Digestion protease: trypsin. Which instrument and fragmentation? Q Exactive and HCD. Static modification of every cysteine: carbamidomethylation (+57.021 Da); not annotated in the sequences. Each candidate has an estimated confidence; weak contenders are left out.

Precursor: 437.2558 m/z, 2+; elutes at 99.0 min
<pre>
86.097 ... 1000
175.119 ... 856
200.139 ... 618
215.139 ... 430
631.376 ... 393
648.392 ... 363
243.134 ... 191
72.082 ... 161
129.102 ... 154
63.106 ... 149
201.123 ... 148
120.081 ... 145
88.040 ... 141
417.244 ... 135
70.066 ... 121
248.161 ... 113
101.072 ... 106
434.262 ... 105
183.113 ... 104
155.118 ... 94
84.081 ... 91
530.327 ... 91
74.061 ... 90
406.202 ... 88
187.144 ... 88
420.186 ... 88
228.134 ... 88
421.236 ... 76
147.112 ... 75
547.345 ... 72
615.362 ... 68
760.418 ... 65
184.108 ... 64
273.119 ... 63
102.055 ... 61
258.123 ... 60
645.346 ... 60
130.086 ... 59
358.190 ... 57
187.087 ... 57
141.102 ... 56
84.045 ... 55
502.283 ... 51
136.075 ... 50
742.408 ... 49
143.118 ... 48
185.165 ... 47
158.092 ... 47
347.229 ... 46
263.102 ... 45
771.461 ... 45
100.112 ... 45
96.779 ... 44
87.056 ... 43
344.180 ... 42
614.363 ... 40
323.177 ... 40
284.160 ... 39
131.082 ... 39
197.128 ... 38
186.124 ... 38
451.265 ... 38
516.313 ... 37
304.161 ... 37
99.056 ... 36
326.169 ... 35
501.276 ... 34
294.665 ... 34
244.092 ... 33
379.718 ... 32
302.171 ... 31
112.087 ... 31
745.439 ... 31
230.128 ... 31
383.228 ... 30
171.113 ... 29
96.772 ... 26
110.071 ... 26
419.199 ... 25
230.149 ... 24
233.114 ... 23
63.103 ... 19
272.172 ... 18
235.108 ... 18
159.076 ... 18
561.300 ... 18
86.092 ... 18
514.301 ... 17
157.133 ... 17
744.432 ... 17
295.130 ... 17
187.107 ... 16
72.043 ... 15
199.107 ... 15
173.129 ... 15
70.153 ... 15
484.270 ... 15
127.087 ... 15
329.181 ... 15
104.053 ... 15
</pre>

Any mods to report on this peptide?
Modifications to report: none.

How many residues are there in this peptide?
7 residues.

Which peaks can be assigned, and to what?
74.061 T immonium | 84.045 E-H2O immonium | 86.097 L/I immonium | 102.055 E immonium | 112.087 R-NH3 immonium | 158.092 y(1)-NH3+ | 175.119 y(1)+ | 215.139 a(2)+ | 243.134 b(2)+ | 304.161 y(2)+ | 326.169 b(3)-H2O+ | 344.180 b(3)+ | 417.244 y(3)+ | 530.327 y(4)+ | 631.376 y(5)+ | 742.408 y(6)-H2O+ | 760.418 y(6)+

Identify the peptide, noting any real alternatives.
#1 LETILER (near certain, 99%)

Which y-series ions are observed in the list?
y1, y2, y3, y4, y5 and y6.

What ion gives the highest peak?
That peak, m/z 86.097, is L/I immonium: the immonium ion of leucine or isoleucine.

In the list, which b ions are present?
b2 and b3.

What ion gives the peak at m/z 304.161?
The signal at m/z 304.161 corresponds to y(2)+, namely the last 2 residues (ER), charge 1+.